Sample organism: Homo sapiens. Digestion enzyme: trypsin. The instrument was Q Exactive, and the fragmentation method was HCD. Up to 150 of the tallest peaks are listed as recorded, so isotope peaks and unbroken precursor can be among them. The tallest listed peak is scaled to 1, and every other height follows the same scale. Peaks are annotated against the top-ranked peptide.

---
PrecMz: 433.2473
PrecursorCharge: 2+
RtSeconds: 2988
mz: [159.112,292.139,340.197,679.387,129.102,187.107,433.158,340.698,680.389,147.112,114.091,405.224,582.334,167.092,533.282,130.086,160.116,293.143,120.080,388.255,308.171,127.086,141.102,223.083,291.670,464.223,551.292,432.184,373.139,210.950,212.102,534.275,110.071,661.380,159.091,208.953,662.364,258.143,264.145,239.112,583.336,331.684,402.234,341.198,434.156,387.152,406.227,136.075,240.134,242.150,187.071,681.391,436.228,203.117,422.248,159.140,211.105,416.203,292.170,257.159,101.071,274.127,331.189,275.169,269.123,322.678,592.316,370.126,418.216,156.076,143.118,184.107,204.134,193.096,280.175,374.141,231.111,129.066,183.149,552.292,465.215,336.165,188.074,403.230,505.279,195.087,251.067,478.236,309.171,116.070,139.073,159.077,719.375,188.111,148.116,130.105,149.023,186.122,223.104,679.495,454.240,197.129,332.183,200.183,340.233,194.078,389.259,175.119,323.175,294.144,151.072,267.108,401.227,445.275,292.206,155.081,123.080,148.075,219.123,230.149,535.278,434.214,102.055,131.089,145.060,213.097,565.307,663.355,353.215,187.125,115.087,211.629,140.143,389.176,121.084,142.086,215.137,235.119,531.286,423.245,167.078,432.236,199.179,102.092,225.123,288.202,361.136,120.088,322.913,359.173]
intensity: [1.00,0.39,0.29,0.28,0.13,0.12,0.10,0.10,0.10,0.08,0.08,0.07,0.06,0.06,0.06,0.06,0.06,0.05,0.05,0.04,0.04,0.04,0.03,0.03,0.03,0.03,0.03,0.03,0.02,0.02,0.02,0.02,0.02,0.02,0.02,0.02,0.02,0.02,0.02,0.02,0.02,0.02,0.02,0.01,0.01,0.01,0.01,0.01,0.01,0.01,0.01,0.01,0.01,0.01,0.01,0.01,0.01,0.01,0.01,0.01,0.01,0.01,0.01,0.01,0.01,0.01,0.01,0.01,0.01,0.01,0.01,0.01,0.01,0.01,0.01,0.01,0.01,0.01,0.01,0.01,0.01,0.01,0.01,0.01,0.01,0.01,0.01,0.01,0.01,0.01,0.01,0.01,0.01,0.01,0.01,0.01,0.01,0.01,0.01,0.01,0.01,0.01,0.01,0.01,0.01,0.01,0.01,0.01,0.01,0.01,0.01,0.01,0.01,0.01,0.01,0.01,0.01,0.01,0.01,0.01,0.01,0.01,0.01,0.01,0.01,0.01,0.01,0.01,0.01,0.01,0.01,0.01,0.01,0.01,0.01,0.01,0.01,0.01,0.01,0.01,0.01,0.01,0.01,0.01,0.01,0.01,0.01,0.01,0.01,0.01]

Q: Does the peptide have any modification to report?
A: Yes. Modification entry: carbamidomethylation on H4.

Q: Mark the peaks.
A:
159.112: a2
292.139: int(PH[+57.0215])
340.197: y5++
679.387: y5
129.102: y1-H2O
187.107: b2
340.698: y5++ isotope
680.389: y5 isotope
147.112: y1
405.224: int(PH[+57.0215]L)
582.334: y4
533.282: int(PH[+57.0215]LQ)
130.086: y1-NH3
160.116: a2 isotope
293.143: int(PH[+57.0215]) isotope
388.255: y3
308.171: int(H[+57.0215]L)
291.670: y4++
110.071: imm H
662.364: y5-NH3
258.143: y2-NH3
264.145: int(PH[+57.0215]-CO)
583.336: y4 isotope
331.684: y5-NH3++
341.198: y5++ 2nd isotope
406.227: int(PH[+57.0215]L) isotope
242.150: int(LQ)
681.391: y5 2nd isotope
436.228: int(H[+57.0215]LQ)
292.170: y4++ isotope
257.159: y2-H2O
101.071: imm Q
275.169: y2
280.175: int(H[+57.0215]L-CO)
478.236: b4
309.171: int(H[+57.0215]L) isotope
719.375: b6
188.111: b2 isotope
148.116: y1 isotope
130.105: y1-H2O isotope
197.129: int(VP)
332.183: y5-NH3++ isotope
389.259: y3 isotope
294.144: int(PH[+57.0215]) 2nd isotope
131.089: y1-NH3 isotope
565.307: y4-NH3

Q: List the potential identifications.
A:
1. SVPH[+57.0215]LQK (highly likely)

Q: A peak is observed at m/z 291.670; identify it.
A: The m/z 291.670 peak is y4++, meaning the last 4 residues (HLQK), charge 2+.